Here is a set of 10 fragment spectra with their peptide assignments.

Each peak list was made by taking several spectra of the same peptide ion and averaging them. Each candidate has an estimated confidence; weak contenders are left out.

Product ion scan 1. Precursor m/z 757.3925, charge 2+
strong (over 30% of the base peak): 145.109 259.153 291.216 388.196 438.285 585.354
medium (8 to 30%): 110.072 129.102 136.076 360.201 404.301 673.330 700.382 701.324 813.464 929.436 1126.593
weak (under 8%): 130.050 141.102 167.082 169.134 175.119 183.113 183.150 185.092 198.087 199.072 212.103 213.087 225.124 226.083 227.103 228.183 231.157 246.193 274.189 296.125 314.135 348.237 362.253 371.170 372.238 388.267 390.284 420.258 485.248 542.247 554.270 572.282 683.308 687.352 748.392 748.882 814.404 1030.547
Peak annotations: 291.216 = y1 +K[iTRAQ4plex], 438.285 = y2 +F, 585.354 = y3 +F, 700.382 = y4 +D, 813.464 = y5 +I, 1126.593 = y8 +PSE, 259.153 = b1 +[iTRAQ4plex]-N, 388.196 = b2 +E, 485.248 = b3 +P, 572.282 = b4 +S, 701.324 = b5 +E, 814.404 = b6 +I, 929.436 = b7 +D, 274.189 = y1-NH3, 371.170 = b2-NH3, 554.270 = b4-H2O, 683.308 = b5-H2O, 231.157 = a1, 360.201 = a2, 673.330 = a5, 748.392 = precursor-H2O^2, 748.882 = precursor-NH3^2, 167.082 = internal PS-H2O, 185.092 = internal PS, 227.103 = internal EP, 296.125 = internal EPS-H2O, 314.135 = internal EPS, 542.247 = internal PSEID, 145.109 = cleaved tag
Interpretation: [iTRAQ4plex]-NEPSEIDFFK[iTRAQ4plex]
Chance of being right: 99%
Alternative assignments: -

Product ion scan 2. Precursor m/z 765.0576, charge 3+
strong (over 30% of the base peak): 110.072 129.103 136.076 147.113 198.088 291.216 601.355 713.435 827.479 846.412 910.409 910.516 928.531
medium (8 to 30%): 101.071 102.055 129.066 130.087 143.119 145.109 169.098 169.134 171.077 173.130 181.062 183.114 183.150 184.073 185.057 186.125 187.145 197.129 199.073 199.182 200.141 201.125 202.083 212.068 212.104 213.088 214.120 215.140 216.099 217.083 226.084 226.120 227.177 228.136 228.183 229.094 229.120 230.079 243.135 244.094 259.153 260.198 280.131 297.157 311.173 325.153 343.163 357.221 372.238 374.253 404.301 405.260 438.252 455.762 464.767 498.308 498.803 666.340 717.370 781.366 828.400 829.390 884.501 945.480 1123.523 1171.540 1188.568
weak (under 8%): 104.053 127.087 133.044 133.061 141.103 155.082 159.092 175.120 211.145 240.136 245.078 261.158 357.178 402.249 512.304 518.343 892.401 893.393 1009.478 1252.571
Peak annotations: 291.216 = y1 +K[iTRAQ4plex], 438.252 = y2 +M[Oxidation], 666.340 = y4 +NN, 781.366 = y5 +D, 910.409 = y6 +E, 1009.478 = y7 +V, 1123.523 = y8 +N, 1252.571 = y9 +E, 259.153 = b1 +[iTRAQ4plex]-N, 372.238 = b2 +I, 713.435 = b5 +DII, 827.479 = b6 +N, 928.531 = b7 +T, 374.253 = y2-CH4SO, 717.370 = y5-CH4SO, 846.412 = y6-CH4SO, 892.401 = y6-H2O, 945.480 = y7-CH4SO, 1188.568 = y9-CH4SO, 910.516 = b7-H2O, 325.153 = internal ENV-H2O, 343.163 = internal ENV, 357.178 = internal IEN, 102.055 = imm E, 104.053 = imm M, 145.109 = cleaved tag, 893.393 = y6-H2O isotope
Interpretation: [iTRAQ4plex]-NIDIINTIENVEDNNM[Oxidation]K[iTRAQ4plex]
Chance of being right: 99%
Alternative assignments: -

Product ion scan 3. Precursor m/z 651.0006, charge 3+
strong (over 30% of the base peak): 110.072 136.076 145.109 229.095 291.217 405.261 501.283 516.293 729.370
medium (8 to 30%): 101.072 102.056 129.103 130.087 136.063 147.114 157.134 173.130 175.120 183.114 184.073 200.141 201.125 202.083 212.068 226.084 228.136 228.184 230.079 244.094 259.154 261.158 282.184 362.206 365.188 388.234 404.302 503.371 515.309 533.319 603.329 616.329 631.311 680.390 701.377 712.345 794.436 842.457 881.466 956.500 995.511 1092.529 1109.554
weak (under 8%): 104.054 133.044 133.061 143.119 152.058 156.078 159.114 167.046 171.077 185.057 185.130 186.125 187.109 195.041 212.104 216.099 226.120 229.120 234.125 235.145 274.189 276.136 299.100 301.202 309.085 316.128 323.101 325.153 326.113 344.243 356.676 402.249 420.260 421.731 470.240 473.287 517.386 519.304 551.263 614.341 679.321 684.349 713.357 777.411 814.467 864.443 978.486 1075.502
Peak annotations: 291.217 = y1 +K[iTRAQ4plex], 405.261 = y2 +N, 533.319 = y3 +Q, 680.390 = y4 +F, 794.436 = y5 +N, 881.466 = y6 +S, 995.511 = y7 +N, 1109.554 = y8 +N, 259.154 = b1 +[iTRAQ4plex]-N, 501.283 = b3 +LE, 729.370 = b5 +NN, 842.457 = b6 +I, 956.500 = b7 +N, 274.189 = y1-NH3, 388.234 = y2-NH3, 515.309 = y3-H2O, 516.293 = y3-NH3, 777.411 = y5-NH3, 864.443 = y6-NH3, 978.486 = y7-NH3, 1092.529 = y8-NH3, 712.345 = b5-NH3, 344.243 = a2, 473.287 = a3, 701.377 = a5, 814.467 = a6, 184.073 = internal NS-H2O, 200.141 = internal NI-CO, 202.083 = internal NS, 216.099 = internal EN-CO, 226.084 = internal EN-H2O, 228.136 = internal NI, 229.095 = internal NN, 244.094 = internal EN, 276.136 = internal FQ, 316.128 = internal NNS, 101.072 = imm Q, 102.056 = imm E, 145.109 = cleaved tag, 713.357 = b5-NH3 isotope
Interpretation: [iTRAQ4plex]-NLENNINNSNFQNK[iTRAQ4plex]
Chance of being right: 99%
Alternative assignments: -

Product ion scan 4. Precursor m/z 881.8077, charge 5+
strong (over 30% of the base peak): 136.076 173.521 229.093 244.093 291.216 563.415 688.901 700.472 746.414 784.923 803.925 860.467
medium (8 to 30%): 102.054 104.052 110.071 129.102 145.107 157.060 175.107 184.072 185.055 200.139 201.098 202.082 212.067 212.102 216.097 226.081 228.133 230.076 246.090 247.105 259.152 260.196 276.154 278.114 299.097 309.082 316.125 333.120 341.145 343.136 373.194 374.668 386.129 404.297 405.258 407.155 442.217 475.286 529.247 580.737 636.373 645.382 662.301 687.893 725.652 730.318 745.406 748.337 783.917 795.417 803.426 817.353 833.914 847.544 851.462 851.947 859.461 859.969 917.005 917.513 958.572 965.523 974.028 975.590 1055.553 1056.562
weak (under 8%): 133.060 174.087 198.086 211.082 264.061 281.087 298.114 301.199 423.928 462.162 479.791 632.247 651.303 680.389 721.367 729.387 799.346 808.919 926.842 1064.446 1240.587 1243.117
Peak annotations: 291.216 = y1 +K[iTRAQ4plex], 563.415 = y2 +K[iTRAQ4plex], 700.472 = y3 +H, 847.544 = y4 +F, 975.590 = y5 +Q, 645.382 = y8^2 +SNI, 688.901 = y9^2 +S, 746.414 = y10^2 +D, 803.925 = y11^2 +D, 860.467 = y12^2 +L, 917.005 = y13^2 +I, 974.028 = y14^2 +N, 1055.553 = y15^2 +Y, 259.152 = b1 +[iTRAQ4plex]-N, 373.194 = b2 +N, 748.337 = b6, 958.572 = y5-NH3, 479.791 = y5-NH3^2, 636.373 = y8-H2O^2, 680.389 = y9-NH3^2, 795.417 = y11-NH3^2, 851.462 = y12-H2O^2, 851.947 = y12-NH3^2, 965.523 = y14-NH3^2, 442.217 = b3-H2O, 529.247 = b4-H2O, 730.318 = b6-H2O, 817.353 = b7-H2O, 174.087 = internal NS-CO, 184.072 = internal NS-H2O, 200.139 = internal NI-CO, 201.098 = internal NN-CO, 202.082 = internal NS, 216.097 = internal NE-CO, 226.081 = internal NE-H2O, 228.133 = internal NI, 229.093 = internal NN, 244.093 = internal NE, 246.090 = internal MN, 278.114 = internal YN, 298.114 = internal SNN-H2O, 316.125 = internal SNN, 333.120 = internal NSM, 343.136 = internal NNN, 407.155 = internal NEY, 462.162 = internal SMNE, 102.054 = imm E, 104.052 = imm M, 110.071 = imm H, 136.076 = imm Y, 145.107 = cleaved tag, 917.513 = y13^2 isotope
Interpretation: [iTRAQ4plex]-NNSSNSSNNNNNNSNNSMNEYNILDDSSNIQFHK[iTRAQ4plex]K[iTRAQ4plex]
Chance of being right: 90%
Alternative assignments: -

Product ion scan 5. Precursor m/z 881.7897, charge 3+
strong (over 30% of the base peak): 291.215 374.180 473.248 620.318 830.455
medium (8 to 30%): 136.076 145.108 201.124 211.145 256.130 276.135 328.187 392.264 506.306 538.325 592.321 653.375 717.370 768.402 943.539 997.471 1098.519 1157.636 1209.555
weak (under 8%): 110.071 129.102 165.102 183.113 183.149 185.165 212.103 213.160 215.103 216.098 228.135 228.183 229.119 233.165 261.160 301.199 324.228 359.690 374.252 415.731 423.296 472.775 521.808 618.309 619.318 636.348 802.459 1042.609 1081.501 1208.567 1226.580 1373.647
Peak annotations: 291.215 = y1 +K[iTRAQ4plex], 392.264 = y2 +T, 506.306 = y3 +N, 653.375 = y4 +F, 768.402 = y5 +D, 997.471 = y7 +DN, 1098.519 = y8 +T, 1226.580 = y9 +Q, 1373.647 = y10 +F, 374.180 = b2 +[iTRAQ4plex]-ND, 473.248 = b3 +V, 620.318 = b4 +F, 717.370 = b5 +P, 830.455 = b6 +L, 943.539 = b7 +L, 1042.609 = b8 +V, 1157.636 = b9 +D, 374.252 = y2-H2O, 636.348 = y4-NH3, 1081.501 = y8-NH3, 1208.567 = y9-H2O, 1209.555 = y9-NH3, 592.321 = a4, 802.459 = a6, 183.149 = internal PL-CO, 185.165 = internal LV-CO, 201.124 = internal DI-CO, 211.145 = internal PL, 213.160 = internal LV, 215.103 = internal DV, 216.098 = internal NT, 229.119 = internal DI, 233.165 = internal IF-CO, 261.160 = internal IF, 276.135 = internal FQ, 324.228 = internal PLL, 328.187 = internal LVD, 423.296 = internal PLLV, 538.325 = internal PLLVD, 145.108 = cleaved tag
Interpretation: [iTRAQ4plex]-NDVFPLLVDIFQTDNDFNTK[iTRAQ4plex]
Chance of being right: 99%
Alternative assignments: -

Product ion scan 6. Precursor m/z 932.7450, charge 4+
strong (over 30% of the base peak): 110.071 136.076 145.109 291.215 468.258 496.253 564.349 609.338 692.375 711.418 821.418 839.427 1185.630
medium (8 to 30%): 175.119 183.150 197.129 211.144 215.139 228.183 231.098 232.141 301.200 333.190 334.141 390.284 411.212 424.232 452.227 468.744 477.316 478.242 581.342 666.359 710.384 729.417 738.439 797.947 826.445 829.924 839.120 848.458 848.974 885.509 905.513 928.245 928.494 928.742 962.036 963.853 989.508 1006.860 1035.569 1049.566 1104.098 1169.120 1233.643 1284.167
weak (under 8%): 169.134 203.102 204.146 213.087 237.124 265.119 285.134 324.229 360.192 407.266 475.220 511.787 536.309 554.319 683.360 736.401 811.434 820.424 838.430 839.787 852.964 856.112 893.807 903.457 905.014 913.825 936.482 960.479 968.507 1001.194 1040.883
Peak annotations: 291.215 = y1 +K[iTRAQ4plex], 390.284 = y2 +V, 477.316 = y3 +S, 564.349 = y4 +S, 711.418 = y5 +F, 826.445 = y6 +D, 989.508 = y7 +Y, 1185.630 = y9 +PV, 729.417 = y10^2 +K[iTRAQ4plex], 797.947 = y11^2 +H, 905.014 = y13^2 +LT, 962.036 = y14^2 +N, 1035.569 = y15^2 +F, 1104.098 = y16^2 +H, 736.401 = y16^3, 856.112 = y19^3 +TEE, 893.807 = y20^3 +L, 963.853 = y22^3 +PI, 1006.860 = y23^3 +E, 232.141 = b1 +[iTRAQ4plex]-S, 333.190 = b2 +T, 496.253 = b3 +Y, 609.338 = b4 +L, 710.384 = b5 +T, 839.427 = b6 +E, 936.482 = b7 +P, 1049.566 = b8 +I, 829.924 = b13^2, 903.457 = b14^2 +F, 960.479 = b15^2 +N, 913.825 = b21^3, 478.242 = b3-H2O, 692.375 = b5-H2O, 821.418 = b6-H2O, 204.146 = a1, 468.258 = a3, 581.342 = a4, 811.434 = a6, 928.245 = precursor-H2O^4, 928.494 = precursor-NH3^4, 169.134 = internal PV-CO, 183.150 = internal PI-CO, 197.129 = internal PV, 203.102 = internal TE-CO, 211.144 = internal PI, 213.087 = internal TE-H2O, 215.139 = internal LT, 231.098 = internal TE, 237.124 = internal TY-CO, 265.119 = internal TY, 285.134 = internal HF, 324.229 = internal PIL, 360.192 = internal PVY, 475.220 = internal PVYD, 554.319 = internal PILTE, 683.360 = internal PILTEE, 110.071 = imm H, 136.076 = imm Y, 145.109 = cleaved tag, 905.513 = y13^2 isotope, 928.742 = precursor-NH3^4 isotope
Interpretation: [iTRAQ4plex]-STYLTEPILTEEHFNLTHK[iTRAQ4plex]PVYDFSSVK[iTRAQ4plex]
Chance of being right: 99%
Alternative assignments: -

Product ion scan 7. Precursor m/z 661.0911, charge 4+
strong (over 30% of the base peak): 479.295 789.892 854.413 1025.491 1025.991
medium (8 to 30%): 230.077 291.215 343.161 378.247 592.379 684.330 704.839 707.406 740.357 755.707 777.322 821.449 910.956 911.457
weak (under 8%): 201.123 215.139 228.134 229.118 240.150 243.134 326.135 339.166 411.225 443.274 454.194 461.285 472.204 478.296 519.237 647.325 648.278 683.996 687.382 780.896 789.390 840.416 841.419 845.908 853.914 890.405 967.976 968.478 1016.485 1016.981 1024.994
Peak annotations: 291.215 = y1 +K[iTRAQ4plex], 378.247 = y2 +S, 479.295 = y3 +T, 240.150 = y3^2, 592.379 = y4 +I, 707.406 = y5 +D, 821.449 = y6 +N, 411.225 = y6^2, 519.237 = b3 +[iTRAQ4plex]-NME, 648.278 = b4 +E, 777.322 = b5 +E, 890.405 = b6 +L, 647.325 = b8^2 +MK[iTRAQ4plex], 704.839 = b9^2 +D, 740.357 = b10^2 +A, 789.892 = b11^2 +V, 854.413 = b12^2 +E, 910.956 = b13^2 +I, 967.976 = b14^2 +N, 1025.491 = b15^2 +D, 461.285 = y3-H2O, 1016.485 = b15-H2O^2, 1016.981 = b15-NH3^2, 201.123 = internal VE-CO, 215.139 = internal IT, 228.134 = internal IN, 229.118 = internal VE, 230.077 = internal ND, 243.134 = internal EL, 343.161 = internal IND, 472.204 = internal EIND, 911.457 = b13^2 isotope, 968.478 = b14^2 isotope, 1025.991 = b15^2 isotope
Interpretation: [iTRAQ4plex]-NMEEELMK[iTRAQ4plex]DAVEINDITSK[iTRAQ4plex]
Chance of being right: 99%
Alternative assignments: -

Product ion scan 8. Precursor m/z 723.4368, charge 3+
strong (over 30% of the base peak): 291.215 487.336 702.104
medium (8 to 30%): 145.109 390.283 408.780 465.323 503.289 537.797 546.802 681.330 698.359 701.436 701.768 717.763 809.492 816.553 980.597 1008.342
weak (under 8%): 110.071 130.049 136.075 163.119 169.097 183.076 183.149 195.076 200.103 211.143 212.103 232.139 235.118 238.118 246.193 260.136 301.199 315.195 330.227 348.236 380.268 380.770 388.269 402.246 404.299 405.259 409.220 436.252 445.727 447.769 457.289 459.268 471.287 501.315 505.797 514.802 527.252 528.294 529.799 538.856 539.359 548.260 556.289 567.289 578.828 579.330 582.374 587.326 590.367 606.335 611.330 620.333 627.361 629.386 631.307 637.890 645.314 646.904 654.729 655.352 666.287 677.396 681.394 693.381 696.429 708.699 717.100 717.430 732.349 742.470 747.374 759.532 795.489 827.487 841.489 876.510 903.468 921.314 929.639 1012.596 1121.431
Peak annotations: 291.215 = y1 +K[iTRAQ4plex], 390.283 = y2 +V, 487.336 = y3 +P, 759.532 = y4 +K[iTRAQ4plex], 380.268 = y4^2, 816.553 = y5 +G, 408.780 = y5^2, 929.639 = y6 +L, 465.323 = y6^2, 538.856 = y7^2 +F, 582.374 = y8^2 +S, 693.381 = b3 +[iTRAQ4plex]-M[Oxidation]K[iTRAQ4plex]E, 503.289 = b6^2 +IAQ, 546.802 = b7^2 +S, 620.333 = b8^2 +F, 841.489 = b11^2 +LGK[iTRAQ4plex], 637.890 = y9-NH3^2, 629.386 = b3-CH4SO, 742.470 = b4-CH4SO, 537.797 = b7-H2O^2, 611.330 = b8-H2O^2, 702.104 = precursor-CH4SO^3, 717.430 = precursor-H2O^3, 717.763 = precursor-NH3^3, 145.109 = cleaved tag
Interpretation: [iTRAQ4plex]-M[Oxidation]K[iTRAQ4plex]EIAQSFLGK[iTRAQ4plex]PVK[iTRAQ4plex]
Chance of being right: 99%
Alternative assignments: -

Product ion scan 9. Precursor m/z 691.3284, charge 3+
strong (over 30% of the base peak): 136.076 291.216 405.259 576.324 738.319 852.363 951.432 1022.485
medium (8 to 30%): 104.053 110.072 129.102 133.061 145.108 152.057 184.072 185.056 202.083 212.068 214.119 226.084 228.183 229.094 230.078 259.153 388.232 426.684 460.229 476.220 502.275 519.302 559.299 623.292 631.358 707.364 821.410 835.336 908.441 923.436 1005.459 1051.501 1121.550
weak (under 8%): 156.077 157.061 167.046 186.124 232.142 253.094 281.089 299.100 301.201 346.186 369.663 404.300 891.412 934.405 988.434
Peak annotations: 291.216 = y1 +K[iTRAQ4plex], 405.259 = y2 +N, 519.302 = y3 +N, 576.324 = y4 +G, 707.364 = y5 +M, 821.410 = y6 +N, 908.441 = y7 +S, 1022.485 = y8 +N, 1121.550 = y9 +V, 232.142 = b1 +[iTRAQ4plex]-S, 346.186 = b2 +N, 460.229 = b3 +N, 623.292 = b4 +Y, 738.319 = b5 +D, 852.363 = b6 +N, 951.432 = b7 +V, 388.232 = y2-NH3, 502.275 = y3-NH3, 559.299 = y4-NH3, 891.412 = y7-NH3, 1005.459 = y8-NH3, 835.336 = b6-NH3, 934.405 = b7-NH3, 923.436 = a7, 184.072 = internal NS-H2O, 186.124 = internal NV-CO, 202.083 = internal NS, 214.119 = internal NV, 229.094 = internal NN, 230.078 = internal DN, 104.053 = imm M, 136.076 = imm Y, 145.108 = cleaved tag
Interpretation: [iTRAQ4plex]-SNNYDNVVNSNMGNNK[iTRAQ4plex]
Chance of being right: 99%
Alternative assignments: -

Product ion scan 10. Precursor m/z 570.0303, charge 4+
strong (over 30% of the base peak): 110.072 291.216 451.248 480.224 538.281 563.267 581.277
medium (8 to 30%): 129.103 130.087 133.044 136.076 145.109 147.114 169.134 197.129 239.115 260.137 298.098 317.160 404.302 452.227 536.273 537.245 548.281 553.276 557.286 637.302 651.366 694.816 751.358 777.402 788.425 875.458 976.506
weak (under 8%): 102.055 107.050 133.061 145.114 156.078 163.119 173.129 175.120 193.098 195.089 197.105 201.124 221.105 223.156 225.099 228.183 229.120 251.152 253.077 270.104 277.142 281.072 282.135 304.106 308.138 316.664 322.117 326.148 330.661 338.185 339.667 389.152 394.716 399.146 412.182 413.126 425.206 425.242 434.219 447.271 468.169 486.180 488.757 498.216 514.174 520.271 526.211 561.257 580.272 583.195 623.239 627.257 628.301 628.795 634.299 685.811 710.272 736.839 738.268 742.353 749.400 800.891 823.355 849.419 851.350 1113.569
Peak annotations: 291.216 = y1 +K[iTRAQ4plex], 451.248 = y2 +C[Carbamidomethyl], 538.281 = y3 +S, 651.366 = y4 +I, 788.425 = y5 +H, 394.716 = y5^2, 875.458 = y6 +S, 976.506 = y7 +T, 488.757 = y7^2, 1113.569 = y8 +H, 557.286 = y8^2, 637.302 = y9^2 +C[Carbamidomethyl], 425.206 = y9^3, 694.816 = y10^2 +D, 751.358 = y11^2 +L, 800.891 = y12^2 +V, 849.419 = y13^2 +P, 434.219 = y2-NH3, 520.271 = y3-H2O, 548.281 = y8-H2O^2, 628.301 = y9-H2O^2, 628.795 = y9-NH3^2, 685.811 = y10-H2O^2, 742.353 = y11-H2O^2, 563.267 = b4-NH3, 736.839 = b12-NH3^2, 169.134 = internal PV-CO, 173.129 = internal IS-CO, 197.105 = internal SH-CO, 197.129 = internal PV, 201.124 = internal IS, 221.105 = internal HT-H2O, 223.156 = internal HI-CO, 225.099 = internal SH, 229.120 = internal LD, 239.115 = internal HT, 251.152 = internal HI, 270.104 = internal C[Carbamidomethyl]H-CO, 298.098 = internal C[Carbamidomethyl]H, 308.138 = internal HTS-H2O, 326.148 = internal HTS, 338.185 = internal SHI, 389.152 = internal LDC[Carbamidomethyl], 399.146 = internal C[Carbamidomethyl]HT, 413.126 = internal DC[Carbamidomethyl]H, 425.242 = internal PVLD, 486.180 = internal C[Carbamidomethyl]HTS, 498.216 = internal HISC[Carbamidomethyl], 514.174 = internal DC[Carbamidomethyl]HT, 526.211 = internal LDC[Carbamidomethyl]H, 110.072 = imm H, 133.044 = imm C(cam), 136.076 = imm Y, 145.109 = cleaved tag
Interpretation: [iTRAQ4plex]-NGYTPVLDC[Carbamidomethyl]HTSHISC[Carbamidomethyl]K[iTRAQ4plex]
Chance of being right: 99%
Alternative assignments: -

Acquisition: Taxon: Plasmodium falciparum. For these spectra the fragmentation method was HCD.